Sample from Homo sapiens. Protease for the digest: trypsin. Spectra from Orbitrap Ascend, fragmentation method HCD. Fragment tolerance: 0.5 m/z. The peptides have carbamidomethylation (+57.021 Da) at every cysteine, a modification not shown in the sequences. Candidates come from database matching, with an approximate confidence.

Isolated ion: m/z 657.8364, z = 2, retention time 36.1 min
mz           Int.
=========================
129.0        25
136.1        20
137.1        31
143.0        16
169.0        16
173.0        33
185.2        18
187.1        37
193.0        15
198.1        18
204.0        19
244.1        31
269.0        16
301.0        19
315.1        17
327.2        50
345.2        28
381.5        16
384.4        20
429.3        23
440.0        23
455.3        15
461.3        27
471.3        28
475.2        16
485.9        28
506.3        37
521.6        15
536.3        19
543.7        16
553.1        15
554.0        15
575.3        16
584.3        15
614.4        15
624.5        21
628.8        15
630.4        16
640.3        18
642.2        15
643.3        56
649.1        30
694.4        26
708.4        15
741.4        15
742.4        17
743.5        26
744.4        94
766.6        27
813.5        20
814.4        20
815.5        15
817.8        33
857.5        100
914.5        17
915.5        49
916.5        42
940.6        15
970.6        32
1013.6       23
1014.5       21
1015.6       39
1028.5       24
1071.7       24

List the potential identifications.
#1 DGATILTHAYSR(+10.01) (99%)

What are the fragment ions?
* 136.1 = imm Y
* 173.0 = b2+
* 185.2 = y1+
* 244.1 = b3+
* 327.2 = b4-H2O+
* 345.2 = b4+
* 429.3 = y7++
* 485.9 = y8++
* 506.3 = y4+
* 643.3 = y5+
* 649.1 = precursor-H2O++
* 744.4 = y6+
* 857.5 = y7+
* 970.6 = y8+
* 1071.7 = y9+